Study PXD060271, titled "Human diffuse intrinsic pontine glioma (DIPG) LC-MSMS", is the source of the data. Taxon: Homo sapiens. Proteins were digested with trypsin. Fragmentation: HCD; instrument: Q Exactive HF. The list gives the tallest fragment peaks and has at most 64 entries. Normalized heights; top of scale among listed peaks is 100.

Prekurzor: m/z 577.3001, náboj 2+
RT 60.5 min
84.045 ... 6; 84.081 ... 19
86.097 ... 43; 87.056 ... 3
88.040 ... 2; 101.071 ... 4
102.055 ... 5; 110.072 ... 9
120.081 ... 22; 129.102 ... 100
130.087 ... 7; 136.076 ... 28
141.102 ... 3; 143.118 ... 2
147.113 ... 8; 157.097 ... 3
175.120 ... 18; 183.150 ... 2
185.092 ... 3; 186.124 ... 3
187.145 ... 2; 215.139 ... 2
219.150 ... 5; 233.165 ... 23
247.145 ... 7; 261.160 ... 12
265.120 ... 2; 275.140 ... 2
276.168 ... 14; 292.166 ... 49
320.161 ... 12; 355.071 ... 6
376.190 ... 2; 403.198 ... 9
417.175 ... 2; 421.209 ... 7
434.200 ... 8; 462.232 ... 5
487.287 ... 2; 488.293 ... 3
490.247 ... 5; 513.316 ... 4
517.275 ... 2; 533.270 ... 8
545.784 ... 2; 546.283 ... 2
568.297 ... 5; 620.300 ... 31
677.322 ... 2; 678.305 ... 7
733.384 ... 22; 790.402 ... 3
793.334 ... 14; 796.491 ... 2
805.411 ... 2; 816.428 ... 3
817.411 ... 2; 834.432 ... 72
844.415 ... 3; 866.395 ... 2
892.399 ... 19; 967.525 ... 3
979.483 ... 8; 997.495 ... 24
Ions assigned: y1 175.120 | y4 434.200 | y5 533.270 | y6 620.300 | y7 733.384 | y8 834.432 | y9 997.495 | b1 157.097 | b2 320.161 | b3 421.209 | b9 979.483 | y4-NH3 417.175 | y8-H2O 816.428 | y8-NH3 817.411 | y9-H2O++ 490.247 | b3-H2O 403.198 | a1 129.102 | a2 292.166 | int. TL-CO 187.145 | int. TL 215.139 | int. YT 265.120 | L/I immonium 86.097 | D immonium 88.040 | Y immonium 136.076
Leading candidate: [Carbamidomethyl]-VYTLSVSGDR
Estimated confidence: good
Alternative assignments: none
Elemental formula: C49H80N14O18
Monoisotopic mass: 1152.5775 Da
Matched intensity: 65%
Cleavages seen: 7 of 9
Protein match: Mitotic checkpoint protein BUB3 (BUB3, O43684)
Location: 140-149
Species: Homo sapiens
Order taken from the database: S7-D9